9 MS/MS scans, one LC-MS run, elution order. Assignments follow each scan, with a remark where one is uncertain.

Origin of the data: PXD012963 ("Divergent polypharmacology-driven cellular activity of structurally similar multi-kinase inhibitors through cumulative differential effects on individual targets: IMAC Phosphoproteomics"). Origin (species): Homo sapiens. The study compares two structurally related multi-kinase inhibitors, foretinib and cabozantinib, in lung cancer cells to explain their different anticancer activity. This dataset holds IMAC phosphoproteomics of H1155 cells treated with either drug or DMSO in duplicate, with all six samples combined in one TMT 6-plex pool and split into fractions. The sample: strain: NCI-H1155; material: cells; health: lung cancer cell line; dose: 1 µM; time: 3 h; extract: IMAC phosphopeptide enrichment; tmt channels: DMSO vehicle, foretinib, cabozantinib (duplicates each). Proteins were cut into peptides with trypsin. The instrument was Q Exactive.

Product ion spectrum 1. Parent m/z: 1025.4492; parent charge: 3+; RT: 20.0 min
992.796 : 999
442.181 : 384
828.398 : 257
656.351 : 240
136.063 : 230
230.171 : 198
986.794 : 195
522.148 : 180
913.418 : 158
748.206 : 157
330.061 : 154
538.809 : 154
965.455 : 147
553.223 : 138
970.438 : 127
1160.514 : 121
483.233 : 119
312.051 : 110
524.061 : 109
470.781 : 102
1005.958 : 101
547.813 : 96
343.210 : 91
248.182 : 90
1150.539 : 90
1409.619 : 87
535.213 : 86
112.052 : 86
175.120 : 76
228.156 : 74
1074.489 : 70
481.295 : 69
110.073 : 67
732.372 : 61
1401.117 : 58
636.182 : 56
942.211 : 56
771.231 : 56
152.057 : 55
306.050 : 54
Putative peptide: [+229.1629]-LHRIET[+79.9663]DEEESC[+57.0215]DNAHGDANQPAR isolated at M+1, probability 0.90
Ions assigned:
y1 175.120
y3 343.210
y6 656.351
y8 828.398
y9 965.455
y9^2+ 483.233
y11 1150.539
b6-H3PO4^2+ 481.295
b7-H3PO4^2+ 538.809
b10-H3PO4^2+ 732.372
b13-H3PO4^2+ 913.418
b14-H3PO4^2+ 970.438
b15-H3PO4^2+ 1005.958
b16-H3PO4^2+ 1074.489
b18-H3PO4^2+ 1160.514
b23-H3PO4^2+ 1401.117
Imm-H 110.073
cleaved tag 230.171

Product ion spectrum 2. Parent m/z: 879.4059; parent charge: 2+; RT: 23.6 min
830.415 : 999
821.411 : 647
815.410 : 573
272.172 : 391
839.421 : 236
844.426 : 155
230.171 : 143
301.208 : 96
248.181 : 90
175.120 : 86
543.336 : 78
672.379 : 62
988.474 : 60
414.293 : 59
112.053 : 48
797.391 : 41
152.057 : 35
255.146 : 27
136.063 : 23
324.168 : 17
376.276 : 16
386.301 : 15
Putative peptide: [+229.1629]-ALEEGDGSVSGSS[+79.9663]PR isolated at M+1, probability 0.85; [+229.1629]-ALEEGDGSVS[+79.9663]GSSPR isolated at M+1, probability 0.05
Ions assigned for the first candidate:
y1 175.120
y2 272.172
b1 301.208
b2 414.293
b3 543.336
b4 672.379
b6 844.426
b8 988.474
y2-NH3 255.146
y9-H3PO4 815.410
a2 386.301
cleaved tag 230.171

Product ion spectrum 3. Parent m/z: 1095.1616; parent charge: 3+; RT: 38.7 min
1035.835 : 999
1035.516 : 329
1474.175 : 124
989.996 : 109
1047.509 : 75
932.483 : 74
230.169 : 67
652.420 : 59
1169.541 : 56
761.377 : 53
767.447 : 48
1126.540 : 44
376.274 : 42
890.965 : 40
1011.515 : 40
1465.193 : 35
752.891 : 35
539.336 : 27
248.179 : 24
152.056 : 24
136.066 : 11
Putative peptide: [+229.1629]-ERMDEEQK[+229.1629]LY[+79.9663]T[+79.9663]DDEDDIYK[+229.1629] isolated at M+1, probability 0.90
Ions assigned:
y1 376.274
y2 539.336
y3 652.420
y4 767.447
y6 1011.515
y7 1126.540
b4 761.377
b8^2+ 752.891
cleaved tag 230.169

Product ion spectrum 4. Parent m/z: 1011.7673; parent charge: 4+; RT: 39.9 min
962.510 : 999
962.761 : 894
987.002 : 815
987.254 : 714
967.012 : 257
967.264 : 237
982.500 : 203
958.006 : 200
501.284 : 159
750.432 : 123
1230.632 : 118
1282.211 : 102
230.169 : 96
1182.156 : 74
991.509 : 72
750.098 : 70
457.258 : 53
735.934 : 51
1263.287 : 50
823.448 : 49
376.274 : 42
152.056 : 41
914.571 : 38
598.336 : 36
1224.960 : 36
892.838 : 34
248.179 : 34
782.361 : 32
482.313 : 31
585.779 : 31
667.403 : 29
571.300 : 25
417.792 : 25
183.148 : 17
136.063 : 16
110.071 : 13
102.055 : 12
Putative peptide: [+229.1629]-TGS[+79.9663]NIS[+79.9663]GASSDISLDEQYK[+229.1629]HQLEETK[+229.1629]K[+229.1629] isolated at M+2, probability 0.25; [+229.1629]-TGS[+79.9663]NISGASS[+79.9663]DISLDEQYK[+229.1629]HQLEETK[+229.1629]K[+229.1629] isolated at M+2, probability 0.20; [+229.1629]-TGS[+79.9663]NISGAS[+79.9663]SDISLDEQYK[+229.1629]HQLEETK[+229.1629]K[+229.1629] isolated at M+2, probability 0.20; [+229.1629]-T[+79.9663]GSNIS[+79.9663]GASSDISLDEQYK[+229.1629]HQLEETK[+229.1629]K[+229.1629] isolated at M+2, probability 0.05; something unlisted, probability 0.30
Ions assigned for the first candidate:
y1 376.274
y3^2+ 417.792
y4^2+ 482.313
y7^2+ 667.403
y8^2+ 735.934
y12^3+ 750.098
y13^2+ 1182.156
y15^2+ 1282.211
y16^3+ 892.838
b5 782.361
b3-H3PO4 457.258
b4-H3PO4 571.300
Imm-E 102.055
Imm-H 110.071
cleaved tag 230.169
y12^3+ 13C 750.432

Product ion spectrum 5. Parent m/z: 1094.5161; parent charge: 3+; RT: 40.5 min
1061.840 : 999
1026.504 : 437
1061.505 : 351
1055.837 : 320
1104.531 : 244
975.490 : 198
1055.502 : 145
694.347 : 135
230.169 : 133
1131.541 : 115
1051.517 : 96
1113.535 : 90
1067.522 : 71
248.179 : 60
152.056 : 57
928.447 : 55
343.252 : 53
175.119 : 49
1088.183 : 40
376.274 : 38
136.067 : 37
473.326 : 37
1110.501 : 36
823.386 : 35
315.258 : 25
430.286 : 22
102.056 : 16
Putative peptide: [+229.1629]-LSQSSQDSS[+79.9663]PVRNLQSFGTEEPAYSTR isolated at M+1, probability 0.85; something unlisted, probability 0.15
Ions assigned:
y1 175.119
y6 694.347
y7 823.386
y10 1110.501
y16^2+ 928.447
y18^2+ 1026.504
b1 343.252
b2 430.286
b7 975.490
y20-H3PO4^2+ 1104.531
b9-H3PO4 1131.541
a1 315.258
p-H2O^3+ 1088.183
Imm-E 102.056
cleaved tag 230.169

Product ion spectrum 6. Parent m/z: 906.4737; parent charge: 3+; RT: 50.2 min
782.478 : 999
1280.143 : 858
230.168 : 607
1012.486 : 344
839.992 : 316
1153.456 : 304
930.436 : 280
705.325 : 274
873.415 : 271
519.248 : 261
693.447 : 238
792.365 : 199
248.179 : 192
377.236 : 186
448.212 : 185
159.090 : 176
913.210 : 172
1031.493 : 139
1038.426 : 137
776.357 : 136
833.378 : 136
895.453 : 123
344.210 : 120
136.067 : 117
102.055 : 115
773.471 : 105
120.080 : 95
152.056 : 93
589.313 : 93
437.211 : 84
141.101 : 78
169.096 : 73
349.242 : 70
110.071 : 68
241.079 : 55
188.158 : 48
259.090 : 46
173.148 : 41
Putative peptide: [+229.1629]-NFGEDMDDERLK[+229.1629]DLFGK[+229.1629] isolated at M+1, probability 0.90
Ions assigned:
y4 693.447
y9^2+ 782.478
y10^2+ 839.992
b1 344.210
b5 792.365
b7 1038.426
b8 1153.456
b13^2+ 1012.486
y9-H2O^2+ 773.471
Imm-E 102.055
Imm-F 120.080
cleaved tag 230.168

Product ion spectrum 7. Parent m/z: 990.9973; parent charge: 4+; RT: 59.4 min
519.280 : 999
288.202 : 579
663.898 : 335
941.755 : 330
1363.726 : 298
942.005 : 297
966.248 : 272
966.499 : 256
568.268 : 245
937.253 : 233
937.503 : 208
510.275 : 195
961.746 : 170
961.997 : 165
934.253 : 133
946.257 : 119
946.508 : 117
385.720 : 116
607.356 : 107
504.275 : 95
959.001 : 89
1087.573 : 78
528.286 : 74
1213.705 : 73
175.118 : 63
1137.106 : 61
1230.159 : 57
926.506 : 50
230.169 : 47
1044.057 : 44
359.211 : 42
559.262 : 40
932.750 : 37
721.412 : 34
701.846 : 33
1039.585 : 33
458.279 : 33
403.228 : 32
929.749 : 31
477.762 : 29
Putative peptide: [+229.1629]-EVS[+79.9663]SRPST[+79.9663]PGLSVVSGISATSEDIPNK[+229.1629]IEDLR isolated at M+2, probability 0.55; [+229.1629]-EVSS[+79.9663]RPST[+79.9663]PGLSVVSGISATSEDIPNK[+229.1629]IEDLR isolated at M+2, probability 0.35
Ions assigned for the first candidate:
y1 175.118
y2 288.202
y3 403.228
y8 1213.705
y8^2+ 607.356
y9^2+ 663.898
y10^2+ 721.412
y15^2+ 959.001
y17^2+ 1044.057
y18^2+ 1087.573
y19^2+ 1137.106
y21^2+ 1230.159
y24^2+ 1363.726
b1 359.211
b2 458.279
b5-H3PO4^2+ 385.720
b7-H3PO4^2+ 477.762
b8-H3PO4^2+ 568.268
b11-H3PO4^2+ 701.846
int PNK[+229.1629]IED 926.506
cleaved tag 230.169

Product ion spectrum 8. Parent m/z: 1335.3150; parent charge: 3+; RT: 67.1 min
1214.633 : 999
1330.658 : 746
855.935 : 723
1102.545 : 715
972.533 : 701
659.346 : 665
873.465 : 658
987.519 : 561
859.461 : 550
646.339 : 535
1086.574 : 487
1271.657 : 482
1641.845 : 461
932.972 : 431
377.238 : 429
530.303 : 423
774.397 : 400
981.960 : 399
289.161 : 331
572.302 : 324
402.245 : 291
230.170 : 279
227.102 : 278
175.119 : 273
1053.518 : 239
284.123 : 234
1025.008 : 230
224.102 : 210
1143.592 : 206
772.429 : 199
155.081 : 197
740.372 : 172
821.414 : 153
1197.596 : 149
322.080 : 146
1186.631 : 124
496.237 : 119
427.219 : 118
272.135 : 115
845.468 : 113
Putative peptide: [+229.1629]-FPGDQVVNGAGPELSTGPSPGS[+79.9663]PTLDIDQSIEQLNR isolated at M+2, probability 0.98
Ions assigned:
y1 175.119
y2 289.161
y3 402.245
y4 530.303
y5 659.346
y6 772.429
y7 859.461
y8 987.519
y9 1102.545
y11 1330.658
y14 1641.845
y17^2+ 981.960
b1 377.238
b4 646.339
b5 774.397
b6 873.465
b7 972.533
b8 1086.574
b9 1143.592
b10 1214.633
b11 1271.657
y2-NH3 272.135
y15-H3PO4^2+ 855.935
y17-H3PO4^2+ 932.972
y19-H3PO4^2+ 1025.008
y20-H3PO4^2+ 1053.518
b10-NH3 1197.596
a6 845.468
int PG 155.081
int PE 227.102
int GPE 284.123
int PGS[+79.9663] 322.080
int PELS 427.219
cleaved tag 230.170

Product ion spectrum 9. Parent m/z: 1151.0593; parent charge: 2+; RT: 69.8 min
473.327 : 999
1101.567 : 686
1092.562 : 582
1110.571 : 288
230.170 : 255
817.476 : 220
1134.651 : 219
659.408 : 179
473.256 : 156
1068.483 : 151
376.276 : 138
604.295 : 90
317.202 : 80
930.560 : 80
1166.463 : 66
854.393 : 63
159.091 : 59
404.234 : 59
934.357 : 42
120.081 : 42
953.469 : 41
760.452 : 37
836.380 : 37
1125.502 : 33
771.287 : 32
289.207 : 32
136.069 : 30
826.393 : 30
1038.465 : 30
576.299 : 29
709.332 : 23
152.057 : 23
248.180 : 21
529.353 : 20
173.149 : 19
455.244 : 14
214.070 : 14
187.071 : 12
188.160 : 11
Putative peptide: [+229.1629]-SSS[+79.9663]MSYVDGFIGTWPK[+229.1629] isolated at M+1, probability 0.95
Ions assigned:
y1 376.276
y2 473.327
y3 659.408
y4 760.452
y5 817.476
y6 930.560
y8 1134.651
b1 317.202
b2 404.234
b8 1166.463
b3-H3PO4 473.256
b4-H3PO4 604.295
b5-H2O 771.287
b6-H3PO4 854.393
b6-H2O 934.357
b8-H3PO4 1068.483
b9-H3PO4 1125.502
a1 289.207
p-H3PO4^2+ 1101.567
Imm-F 120.081
Imm-W 159.091
cleaved tag 230.170